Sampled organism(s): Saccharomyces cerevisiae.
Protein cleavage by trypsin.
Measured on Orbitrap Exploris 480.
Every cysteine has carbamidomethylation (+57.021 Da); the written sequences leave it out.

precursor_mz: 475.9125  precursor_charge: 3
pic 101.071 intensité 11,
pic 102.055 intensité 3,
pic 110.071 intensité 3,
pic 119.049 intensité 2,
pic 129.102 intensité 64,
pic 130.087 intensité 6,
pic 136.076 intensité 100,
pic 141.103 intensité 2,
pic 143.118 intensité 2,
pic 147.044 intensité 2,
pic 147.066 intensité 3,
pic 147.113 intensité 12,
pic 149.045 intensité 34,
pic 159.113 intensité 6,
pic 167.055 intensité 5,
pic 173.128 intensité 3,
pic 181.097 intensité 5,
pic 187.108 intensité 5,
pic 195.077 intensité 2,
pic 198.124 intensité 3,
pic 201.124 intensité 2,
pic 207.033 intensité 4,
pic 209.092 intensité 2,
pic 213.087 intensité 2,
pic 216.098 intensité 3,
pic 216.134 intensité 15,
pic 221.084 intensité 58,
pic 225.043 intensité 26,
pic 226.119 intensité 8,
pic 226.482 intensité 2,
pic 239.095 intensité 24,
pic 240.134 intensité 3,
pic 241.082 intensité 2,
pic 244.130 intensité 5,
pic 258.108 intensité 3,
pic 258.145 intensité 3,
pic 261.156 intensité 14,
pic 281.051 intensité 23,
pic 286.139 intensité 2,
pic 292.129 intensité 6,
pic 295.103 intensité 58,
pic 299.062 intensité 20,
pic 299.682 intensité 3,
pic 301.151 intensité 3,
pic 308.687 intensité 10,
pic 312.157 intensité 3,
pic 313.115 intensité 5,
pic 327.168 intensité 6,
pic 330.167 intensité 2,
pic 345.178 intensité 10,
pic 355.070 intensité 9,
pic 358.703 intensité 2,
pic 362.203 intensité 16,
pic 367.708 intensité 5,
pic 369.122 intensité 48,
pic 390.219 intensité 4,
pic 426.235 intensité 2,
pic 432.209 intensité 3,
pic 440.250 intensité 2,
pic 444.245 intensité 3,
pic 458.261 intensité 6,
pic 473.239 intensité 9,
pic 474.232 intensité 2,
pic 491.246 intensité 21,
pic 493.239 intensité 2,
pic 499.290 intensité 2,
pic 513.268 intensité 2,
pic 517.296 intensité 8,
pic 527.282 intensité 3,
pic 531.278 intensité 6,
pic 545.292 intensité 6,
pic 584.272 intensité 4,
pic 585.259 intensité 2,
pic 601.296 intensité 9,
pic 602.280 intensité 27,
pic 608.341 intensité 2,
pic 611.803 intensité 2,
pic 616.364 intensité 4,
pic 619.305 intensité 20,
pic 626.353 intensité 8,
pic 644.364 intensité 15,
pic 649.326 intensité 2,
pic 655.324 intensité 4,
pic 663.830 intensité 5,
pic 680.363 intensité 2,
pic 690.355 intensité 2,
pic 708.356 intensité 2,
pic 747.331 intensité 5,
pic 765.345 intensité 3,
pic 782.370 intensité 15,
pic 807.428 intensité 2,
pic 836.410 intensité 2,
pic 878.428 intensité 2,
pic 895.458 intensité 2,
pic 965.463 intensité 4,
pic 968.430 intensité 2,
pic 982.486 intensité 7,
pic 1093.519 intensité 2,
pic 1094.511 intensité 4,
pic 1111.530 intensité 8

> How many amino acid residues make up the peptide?
Residues: 12.

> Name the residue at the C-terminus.
Lysine, written K.

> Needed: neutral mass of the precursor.
In daltons, 1424.716, from (m/z − 1.00728) × 3.

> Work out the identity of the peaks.
136.076 immonium Y; 129.102 y1-H2O+; 602.280 y5-NH3+; 491.246 y4+; 619.305 y5+; 362.203 y3+; 782.370 y6+; 644.364 b6+; 261.156 y2+; 147.113 y1+; 101.071 immonium Q; 345.178 y3-NH3+; 601.296 y5-H2O+; 473.239 y4-H2O+; 1111.530 y9+; 626.353 b6-H2O+; 982.486 y8+; 159.113 a2+; 531.278 b5+; 130.087 y1-NH3+; 458.261 KESL internal; 187.108 b2+; 663.830 y11++; 244.130 y2-NH3+; 616.364 a6+; 1094.511 y9-NH3+; 655.324 y11-NH3++; 965.463 y8-NH3+; 102.055 immonium E; 301.151 y5-H2O++; 444.245 b4+; 432.209 SKES internal; 312.157 ESL-H2O internal; 765.345 y6-NH3+; 426.235 b4-H2O+; 330.167 ESL internal; 807.428 b7+; 611.803 y10-NH3++; 895.458 y7+; 513.268 b5-H2O+; 1093.519 y9-H2O+; 878.428 y7-NH3+

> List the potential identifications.
1. VSKESLYQETNK | 0.99

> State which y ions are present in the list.
y1, y2, y3, y4, y5, y6, y7, y8, y9 and y11.

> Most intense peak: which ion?
m/z: 136.076 | Ion: immonium Y | Description: the immonium ion of tyrosine